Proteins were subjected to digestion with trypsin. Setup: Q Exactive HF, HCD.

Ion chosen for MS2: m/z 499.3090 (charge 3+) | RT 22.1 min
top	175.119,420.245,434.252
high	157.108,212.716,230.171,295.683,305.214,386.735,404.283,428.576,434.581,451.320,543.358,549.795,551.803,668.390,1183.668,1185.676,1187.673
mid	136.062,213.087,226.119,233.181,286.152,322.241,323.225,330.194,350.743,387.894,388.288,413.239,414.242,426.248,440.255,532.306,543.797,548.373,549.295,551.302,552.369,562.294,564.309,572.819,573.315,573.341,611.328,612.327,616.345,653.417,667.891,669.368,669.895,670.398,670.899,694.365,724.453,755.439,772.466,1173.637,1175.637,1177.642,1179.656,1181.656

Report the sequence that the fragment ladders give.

Since the precursor at m/z 499.3090 has charge 3+, its neutral mass is 1494.905 Da.

The y-ion series, read from the C-terminus, with a start of 19.018 (water plus a proton):
y1 451.320: +432.302 = K(+304.21)
y2 552.369: +101.049 = T
y3 653.417: +101.048 = T
y4 724.453: +71.036 = A
Subtract the last y ion from the whole peptide (MH+): 771.46 = an unassigned stretch

We read the b series from the N-terminus, starting from a proton (1.007):
b1 404.283: +403.276 = V with the terminal +304.21
b ion 772.466: +368.183 = an unassigned stretch

So far the sequence reads (tmtpro)-V(368.183 Da)ATTK(tmtpro), with masses in place of the unread parts.

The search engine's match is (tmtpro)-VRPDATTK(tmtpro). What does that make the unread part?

368.183 = RPD (calculated 368.181)
Calculated mass 1494.902 Da; observed 1494.905 Da.

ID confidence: near certain, 99%
Identified fragments: tag ion 305.21 | b4(2+) 386.74 | b1 404.28 | y5(2+) 420.25 | y1 451.32 | b2-NH3 543.36 | y2 552.37 | y3 653.42 | y4 724.45 | b4-NH3 755.44 | b4 772.47